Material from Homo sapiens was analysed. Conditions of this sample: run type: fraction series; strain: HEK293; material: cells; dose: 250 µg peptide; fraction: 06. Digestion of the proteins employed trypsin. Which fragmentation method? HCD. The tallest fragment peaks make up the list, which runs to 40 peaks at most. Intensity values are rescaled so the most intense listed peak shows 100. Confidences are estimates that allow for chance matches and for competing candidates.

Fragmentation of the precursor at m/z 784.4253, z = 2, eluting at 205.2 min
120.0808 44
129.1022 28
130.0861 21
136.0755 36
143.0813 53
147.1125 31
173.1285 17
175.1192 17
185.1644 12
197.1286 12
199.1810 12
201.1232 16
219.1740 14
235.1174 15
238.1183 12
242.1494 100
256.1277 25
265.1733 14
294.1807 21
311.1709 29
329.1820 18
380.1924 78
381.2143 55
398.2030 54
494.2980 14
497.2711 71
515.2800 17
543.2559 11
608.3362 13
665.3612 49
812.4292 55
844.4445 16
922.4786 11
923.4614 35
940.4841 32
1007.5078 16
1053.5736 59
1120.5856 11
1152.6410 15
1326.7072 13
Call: [+43.0058]-VVSSVLQFGNISFK
Match confidence: 99%
Calculated monoisotopic mass: 1566.8406 Da
Precursor error: -2.9 ppm
Matched intensity: 74%
Source protein: Myosin-10 (MYH10, P35580)
Location: 349-362
Taxon: Homo sapiens
Neutral mass: 1566.836 Da
Order not fixed by the main ion series: none
Fragment ions: 120.0808: immonium F, 129.1022: y1-H2O, 130.0861: y1-NH3, 143.0813: b1, 147.1125: y1, 173.1285: int IS-CO, 201.1232: int IS, 242.1494: b2, 294.1807: y2, 311.1709: b3-H2O, 329.1820: b3, 381.2143: y3, 398.2030: b4-H2O, 494.2980: y4, 497.2711: b5-H2O, 515.2800: b5, 608.3362: y5, 665.3612: y6, 812.4292: y7, 922.4786: y8-H2O, 923.4614: y8-NH3, 940.4841: y8, 1053.5736: y9, 1152.6410: y10, 1326.7072: y12